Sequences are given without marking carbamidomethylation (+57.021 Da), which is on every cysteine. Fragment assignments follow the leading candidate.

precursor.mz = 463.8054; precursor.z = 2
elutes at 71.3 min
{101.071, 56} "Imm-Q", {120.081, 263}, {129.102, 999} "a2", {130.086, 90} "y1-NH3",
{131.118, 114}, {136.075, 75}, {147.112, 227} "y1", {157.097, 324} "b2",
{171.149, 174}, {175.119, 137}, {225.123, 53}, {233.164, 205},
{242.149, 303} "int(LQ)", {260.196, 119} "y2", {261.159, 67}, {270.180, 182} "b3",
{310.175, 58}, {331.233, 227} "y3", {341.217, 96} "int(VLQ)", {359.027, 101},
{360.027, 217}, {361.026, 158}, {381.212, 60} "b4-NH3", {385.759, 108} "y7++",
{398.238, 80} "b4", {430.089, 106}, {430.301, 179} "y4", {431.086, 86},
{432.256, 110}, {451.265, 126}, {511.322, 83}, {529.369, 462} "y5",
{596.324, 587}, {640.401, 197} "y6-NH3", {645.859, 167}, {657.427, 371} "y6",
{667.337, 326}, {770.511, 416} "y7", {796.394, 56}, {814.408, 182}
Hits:
* GVLQVVAIK | 99%
Mods: none; Calculated monoisotopic mass: 925.5961 Da; Error: +0.2 ppm; Intensity explained: 57%; Protein: RuBisCO large subunit-binding protein subunit alpha, chloroplastic (AXG93_509s1240, A0A176WBB0); Protein positions: 332-340; Organism: Marchantia polymorpha

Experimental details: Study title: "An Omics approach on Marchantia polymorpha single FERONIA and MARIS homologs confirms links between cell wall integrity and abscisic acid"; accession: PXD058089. This sample is of Marchantia polymorpha origin. Sample details: run type: fraction series; material: thallus with rhizoids; pooled conditions: Tak-1, Tak-2, Mpfer-1, Mpmri-1; extract: strong cation exchange fractionation; fraction: SCX fraction 7. Cleaved with trypsin. Instrument used: Q Exactive Plus. Fragmentation used: HCD.